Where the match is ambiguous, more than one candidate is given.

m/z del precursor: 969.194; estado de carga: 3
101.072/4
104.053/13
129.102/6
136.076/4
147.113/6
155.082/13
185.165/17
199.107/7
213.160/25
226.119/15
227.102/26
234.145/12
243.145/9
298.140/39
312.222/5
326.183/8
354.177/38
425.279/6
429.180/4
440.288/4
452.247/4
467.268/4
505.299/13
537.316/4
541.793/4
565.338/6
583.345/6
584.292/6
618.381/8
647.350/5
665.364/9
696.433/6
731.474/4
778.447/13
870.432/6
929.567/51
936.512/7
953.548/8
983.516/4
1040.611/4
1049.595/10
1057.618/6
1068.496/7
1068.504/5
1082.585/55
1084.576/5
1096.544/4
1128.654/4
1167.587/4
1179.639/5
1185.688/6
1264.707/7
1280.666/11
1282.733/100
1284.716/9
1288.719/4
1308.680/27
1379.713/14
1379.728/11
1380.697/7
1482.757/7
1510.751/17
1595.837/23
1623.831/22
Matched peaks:
mz,ion
101.07,imm(Q)
104.05,imm(M)
129.10,y1-H2O
147.11,y1
155.08,int. PG
185.17,a2
199.11,int. PT
213.16,b2
226.12,int. QP
227.10,int. EP
234.15,y2
298.14,int. PEA
354.18,int. PGAQ
425.28,int. PTLI
429.18,int. PEAM
440.29,b4
505.30,y5
541.79,b9^2
583.35,int. PTLISA
618.38,y6
731.47,y7
929.57,y9
936.51,b8-NH3
953.55,b8
1040.61,y10-NH3
1057.62,y10
1082.59,b9
1128.65,y11
1179.64,b10
1185.69,y12
1264.71,y13-H2O
1282.73,y13
1308.68,b11
1379.71,b12
1482.76,a13
1510.75,b13
1595.84,a14
1623.83,b14
Best match: VLVQVREEEPEAMLPGAQPTLISAISK, probability 99%
Elemental formula: C128H217N33O41S; Calculated monoisotopic mass: 2904.5630 Da; Bond coverage: 18 of 26; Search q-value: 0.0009; Protein: Fatty acid synthase (Fasn, P12785); Position in protein: 1846-1872; Protein's organism: Rattus norvegicus; Observed mass: 2904.560 Da

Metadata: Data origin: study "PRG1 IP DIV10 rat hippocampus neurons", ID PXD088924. This one is from Rattus norvegicus. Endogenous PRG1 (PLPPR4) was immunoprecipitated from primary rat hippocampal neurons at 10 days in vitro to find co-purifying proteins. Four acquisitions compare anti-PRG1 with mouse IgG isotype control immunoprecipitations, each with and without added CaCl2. Sample details: material: primary hippocampal neurons, immunoprecipitate; time: 10 days in vitro. Digestion of the proteins employed trypsin. Instrument: Q Exactive HF-X. The peak lists were processed by MaxQuant, which moves fragments of known charge to their 1+ m/z.